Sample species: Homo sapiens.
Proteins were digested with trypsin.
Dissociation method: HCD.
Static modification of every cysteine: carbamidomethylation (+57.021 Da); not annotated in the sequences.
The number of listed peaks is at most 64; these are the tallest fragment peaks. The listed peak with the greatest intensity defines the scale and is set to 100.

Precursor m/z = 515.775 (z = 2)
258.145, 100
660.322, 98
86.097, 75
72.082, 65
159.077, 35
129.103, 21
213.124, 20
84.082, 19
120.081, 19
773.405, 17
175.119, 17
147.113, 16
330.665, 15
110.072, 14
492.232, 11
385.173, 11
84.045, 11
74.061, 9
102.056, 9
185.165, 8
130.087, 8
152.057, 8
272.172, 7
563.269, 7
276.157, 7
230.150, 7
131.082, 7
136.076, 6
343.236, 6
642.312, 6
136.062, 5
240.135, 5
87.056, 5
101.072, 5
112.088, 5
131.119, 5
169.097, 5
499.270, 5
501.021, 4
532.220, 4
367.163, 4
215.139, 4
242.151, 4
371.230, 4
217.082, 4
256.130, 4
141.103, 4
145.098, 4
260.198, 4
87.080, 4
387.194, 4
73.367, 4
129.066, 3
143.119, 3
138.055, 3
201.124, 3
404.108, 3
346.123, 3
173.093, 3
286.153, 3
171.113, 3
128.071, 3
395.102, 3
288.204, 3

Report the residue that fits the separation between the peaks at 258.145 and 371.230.
The observed gap, 113.085, agrees with the residue mass of leucine or isoleucine (L/I), 113.084.

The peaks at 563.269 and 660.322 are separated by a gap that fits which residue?
Observed difference: 97.053. Matching residue: proline (P). Residue mass: 97.053.

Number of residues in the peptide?
10 amino acid residues.

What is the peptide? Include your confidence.
TGVIPASEEK, 0.99

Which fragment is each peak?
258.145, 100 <b3>
660.322, 98 <y6>
86.097, 75 <imm. L/I>
72.082, 65 <imm. V>
159.077, 35 <b2>
129.103, 21 <y1-H2O>
213.124, 20 <?>
84.082, 19 <imm. K-NH3>
120.081, 19 <?>
773.405, 17 <y7>
175.119, 17 <?>
147.113, 16 <y1>
330.665, 15 <y6(2+)>
110.072, 14 <?>
492.232, 11 <y4>
385.173, 11 <int. PASE>
84.045, 11 <imm. E-H2O>
74.061, 9 <a1>
102.056, 9 <imm. E>
185.165, 8 <?>
130.087, 8 <y1-NH3>
152.057, 8 <?>
272.172, 7 <?>
563.269, 7 <y5>
276.157, 7 <y2>
230.150, 7 <a3>
131.082, 7 <a2>
136.076, 6 <?>
343.236, 6 <a4>
642.312, 6 <y6-H2O>
136.062, 5 <?>
240.135, 5 <b3-H2O>
87.056, 5 <?>
101.072, 5 <?>
112.088, 5 <?>
131.119, 5 <?>
169.097, 5 <int. PA>
499.270, 5 <?>
501.021, 4 <?>
532.220, 4 <?>
367.163, 4 <?>
215.139, 4 <?>
242.151, 4 <?>
371.230, 4 <b4>
217.082, 4 <int. SE>
256.130, 4 <int. PAS>
141.103, 4 <int. PA-CO>
145.098, 4 <?>
260.198, 4 <?>
87.080, 4 <?>
387.194, 4 <?>
73.367, 4 <?>
129.066, 3 <?>
143.119, 3 <?>
138.055, 3 <?>
201.124, 3 <?>
404.108, 3 <?>
346.123, 3 <int. SEE>
173.093, 3 <?>
286.153, 3 <?>
171.113, 3 <?>
128.071, 3 <?>
395.102, 3 <?>
288.204, 3 <?>

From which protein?
Eukaryotic translation initiation factor 5B (EIF5B, O60841), residues 289 to 298.

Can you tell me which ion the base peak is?
Ion: b3. m/z: 258.145. Corresponds to the first 3 residues (TGV), charge 1+.

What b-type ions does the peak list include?
b2, b3 and b4.